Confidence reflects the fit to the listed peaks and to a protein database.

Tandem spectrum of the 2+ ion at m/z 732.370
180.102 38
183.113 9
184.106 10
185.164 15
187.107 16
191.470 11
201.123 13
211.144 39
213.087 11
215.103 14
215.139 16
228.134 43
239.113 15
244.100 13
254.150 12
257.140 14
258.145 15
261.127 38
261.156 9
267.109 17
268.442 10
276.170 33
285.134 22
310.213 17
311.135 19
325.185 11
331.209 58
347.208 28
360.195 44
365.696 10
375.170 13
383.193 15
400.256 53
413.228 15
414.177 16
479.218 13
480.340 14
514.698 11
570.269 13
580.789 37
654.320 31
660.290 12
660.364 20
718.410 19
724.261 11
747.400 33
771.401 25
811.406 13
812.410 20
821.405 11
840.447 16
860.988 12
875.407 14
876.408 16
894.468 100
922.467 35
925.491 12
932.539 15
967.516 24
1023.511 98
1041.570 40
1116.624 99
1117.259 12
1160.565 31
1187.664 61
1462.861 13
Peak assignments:
  276.17 a3
  331.21 y3
  414.18 internal-FHE
  570.27 b5
  580.79 y10 2+
  654.32 y11 2+
  660.36 y6
  747.40 y7
  894.47 y8
  1023.51 y9
  1160.57 y10
Possible peptides:
1. GVFHEFSTIDGVR	99%
Modifications: none
Calculated mass: 1462.7205 Da
Explained intensity: 29%
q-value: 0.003
Source protein: DNA-directed RNA polymerase subunit alpha (rpoA, Q8KAJ8)
Position in protein: 62-74
Taxon: Chlorobaculum tepidum
Neutral mass: 1462.725 Da
Cleavage: one end was not made by the enzyme
Order not shown by the fragments: G1-V2, T8-D10, G11-R13

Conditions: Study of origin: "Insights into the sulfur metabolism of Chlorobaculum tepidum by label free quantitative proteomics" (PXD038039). Sample source (organism): Chlorobaculum tepidum TLS. The sample: material: whole cell lysate; time: 20 hours post incubation. Digestion was done with trypsin. Peptide fragmentation: HCD.